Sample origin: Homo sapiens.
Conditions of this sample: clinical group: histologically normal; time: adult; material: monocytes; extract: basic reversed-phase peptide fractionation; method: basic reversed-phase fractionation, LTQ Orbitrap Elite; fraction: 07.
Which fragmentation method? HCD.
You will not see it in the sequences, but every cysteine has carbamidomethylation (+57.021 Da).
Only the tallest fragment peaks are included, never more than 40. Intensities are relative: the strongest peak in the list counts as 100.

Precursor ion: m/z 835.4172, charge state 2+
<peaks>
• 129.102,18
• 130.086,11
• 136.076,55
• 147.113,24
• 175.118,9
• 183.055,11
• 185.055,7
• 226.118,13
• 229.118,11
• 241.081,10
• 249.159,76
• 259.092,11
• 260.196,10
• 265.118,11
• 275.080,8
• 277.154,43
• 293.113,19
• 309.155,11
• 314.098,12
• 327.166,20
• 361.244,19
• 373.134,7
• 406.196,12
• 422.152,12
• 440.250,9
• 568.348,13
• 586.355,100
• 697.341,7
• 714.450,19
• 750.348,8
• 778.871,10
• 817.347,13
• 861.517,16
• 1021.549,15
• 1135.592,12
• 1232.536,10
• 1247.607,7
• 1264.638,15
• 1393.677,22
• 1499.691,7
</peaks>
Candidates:
- IYEENCFKPQTIK (confidence 99%)
PTMs: only the fixed ones | Intensity explained: 88% | Bonds covered: 11 of 12 | Species: Homo sapiens | Measured neutral mass: 1668.820 Da | Residues the ladder does not order: P9-Q10
Fragment ions:
m/z 129.102: y1-H2O
m/z 130.086: y1-NH3
m/z 136.076: immonium Y
m/z 147.113: y1
m/z 226.118: internal PQ
m/z 241.081: internal EE-H2O
m/z 249.159: a2
m/z 259.092: internal EE
m/z 260.196: y2
m/z 265.118: internal YE-CO
m/z 275.080: internal NC
m/z 277.154: b2
m/z 293.113: internal YE
m/z 309.155: internal PQT-H2O
m/z 327.166: internal PQT
m/z 361.244: y3
m/z 373.134: internal EEN
m/z 406.196: b3
m/z 422.152: internal YEE
m/z 440.250: internal PQTI
m/z 568.348: y5-H2O
m/z 586.355: y5
m/z 697.341: y11(2+)
m/z 714.450: y6
m/z 778.871: y12(2+)
m/z 861.517: y7
m/z 1021.549: y8
m/z 1135.592: y9
m/z 1247.607: y10-NH3
m/z 1264.638: y10
m/z 1393.677: y11